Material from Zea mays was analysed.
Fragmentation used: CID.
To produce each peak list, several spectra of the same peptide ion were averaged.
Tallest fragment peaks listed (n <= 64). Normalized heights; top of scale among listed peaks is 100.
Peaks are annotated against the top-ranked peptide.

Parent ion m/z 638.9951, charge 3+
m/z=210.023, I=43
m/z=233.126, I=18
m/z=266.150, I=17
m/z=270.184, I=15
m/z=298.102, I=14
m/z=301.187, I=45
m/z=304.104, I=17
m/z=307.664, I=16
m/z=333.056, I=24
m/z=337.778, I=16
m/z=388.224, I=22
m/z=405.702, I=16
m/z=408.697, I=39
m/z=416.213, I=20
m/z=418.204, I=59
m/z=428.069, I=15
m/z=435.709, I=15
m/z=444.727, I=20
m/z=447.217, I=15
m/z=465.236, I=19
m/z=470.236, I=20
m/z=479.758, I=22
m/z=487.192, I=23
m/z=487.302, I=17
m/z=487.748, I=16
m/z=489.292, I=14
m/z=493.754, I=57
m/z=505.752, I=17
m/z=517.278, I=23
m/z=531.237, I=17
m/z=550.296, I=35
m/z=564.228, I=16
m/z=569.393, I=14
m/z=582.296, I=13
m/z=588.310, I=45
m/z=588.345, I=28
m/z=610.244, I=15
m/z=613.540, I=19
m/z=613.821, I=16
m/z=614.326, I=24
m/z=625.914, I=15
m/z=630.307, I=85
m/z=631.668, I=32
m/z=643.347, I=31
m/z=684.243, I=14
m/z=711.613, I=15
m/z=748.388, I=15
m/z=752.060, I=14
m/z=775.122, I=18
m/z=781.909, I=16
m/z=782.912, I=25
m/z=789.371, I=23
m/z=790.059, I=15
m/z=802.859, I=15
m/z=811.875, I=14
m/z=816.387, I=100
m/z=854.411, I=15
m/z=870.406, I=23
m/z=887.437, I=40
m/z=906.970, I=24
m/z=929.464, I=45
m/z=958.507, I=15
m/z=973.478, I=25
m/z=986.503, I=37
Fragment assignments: 301.187 is y_3 | 408.697 is b_7^2 | 416.213 is y_4 | 435.709 is b_8-17^2 | 465.236 is y_8^2 | 493.754 is b_9^2 | 531.237 is y_5 | 550.296 is b_10^2 | 630.307 is y_6 | 643.347 is b_11^2 | 816.387 is b_7 | 870.406 is b_8-17 | 887.437 is b_8 | 929.464 is y_8 | 958.507 is a_9 | 986.503 is b_9
Plausible peptides:
- NGDLRPYAVLWVDDGPK (99%)
Molecular formula: C87H131N23O26
Bonds covered: 8 of 16